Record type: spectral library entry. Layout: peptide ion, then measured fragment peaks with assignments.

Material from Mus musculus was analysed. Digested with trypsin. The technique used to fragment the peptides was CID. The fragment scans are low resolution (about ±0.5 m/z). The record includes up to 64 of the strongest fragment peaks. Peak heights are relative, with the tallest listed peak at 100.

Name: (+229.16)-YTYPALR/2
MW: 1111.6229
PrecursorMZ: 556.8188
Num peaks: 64
175.19 12
230.20 8
393.28 15
405.27 23
419.01 27
439.18 6 y4-NH3
456.21 12 y4
458.27 6
475.58 11
484.32 8
485.99 12
489.93 7
494.25 10 b2
498.34 10
503.50 14
504.42 10
507.64 7
510.30 7
519.81 7
520.53 10
521.44 18
522.10 14
524.59 10
525.43 11
526.26 14
529.60 6
530.40 14
532.68 7
533.59 18
534.88 81
535.77 32
536.77 28
538.83 35
540.26 14
541.54 15
542.54 6
545.19 17
548.04 100 parent-H2O++
550.87 53
552.30 7
567.74 7
573.01 10
619.27 8 y5
632.21 12
657.17 38 b3
702.66 6
720.30 28 y6
740.17 23
740.84 6
748.46 6
756.37 6
825.27 49 b5
826.34 6 b5 isotope
831.39 7
832.36 9
883.44 16
910.37 6 a6
938.35 39 b6
939.73 8
954.34 13
955.43 27
956.47 14
957.39 18
958.43 13
Reliability: 95%